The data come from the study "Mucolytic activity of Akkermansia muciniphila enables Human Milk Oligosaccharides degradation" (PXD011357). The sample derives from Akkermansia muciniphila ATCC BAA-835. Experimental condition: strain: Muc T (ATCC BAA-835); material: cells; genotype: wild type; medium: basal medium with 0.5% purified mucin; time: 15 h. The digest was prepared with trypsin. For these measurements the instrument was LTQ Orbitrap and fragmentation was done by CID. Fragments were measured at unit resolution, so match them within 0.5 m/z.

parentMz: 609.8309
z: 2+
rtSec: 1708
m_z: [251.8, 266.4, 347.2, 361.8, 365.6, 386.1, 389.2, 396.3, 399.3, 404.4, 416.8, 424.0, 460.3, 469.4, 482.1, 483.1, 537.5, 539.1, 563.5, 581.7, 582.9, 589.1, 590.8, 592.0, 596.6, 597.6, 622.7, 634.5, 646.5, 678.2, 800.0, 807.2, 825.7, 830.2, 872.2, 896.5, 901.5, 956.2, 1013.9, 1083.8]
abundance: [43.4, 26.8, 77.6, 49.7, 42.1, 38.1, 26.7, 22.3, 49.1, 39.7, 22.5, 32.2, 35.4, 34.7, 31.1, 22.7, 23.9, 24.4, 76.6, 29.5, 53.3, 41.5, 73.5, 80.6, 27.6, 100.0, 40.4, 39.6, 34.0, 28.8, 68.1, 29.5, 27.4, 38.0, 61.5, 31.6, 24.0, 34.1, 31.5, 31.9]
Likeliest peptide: GM(+15.99)IAAEGILTAR
Posterior probability: 99%
PTMs: oxidation on M2 | Precursor mass error: +2.8 ppm | Share of listed intensity explained: 19% | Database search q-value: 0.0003 | From protein: Pyruvate, phosphate dikinase (Amuc_1974, B2UNS1) | Measured neutral mass: 1217.647 Da | Residues whose order the peaks leave open: M2-I3, A5-E6, T10-R12
Assigned peaks:
m/z 347.2: y3
m/z 389.2: b4
m/z 460.3: y4 or b5
m/z 581.7: y11²⁺
m/z 589.1: b6
m/z 646.5: b7
m/z 830.2: y8
m/z 901.5: y9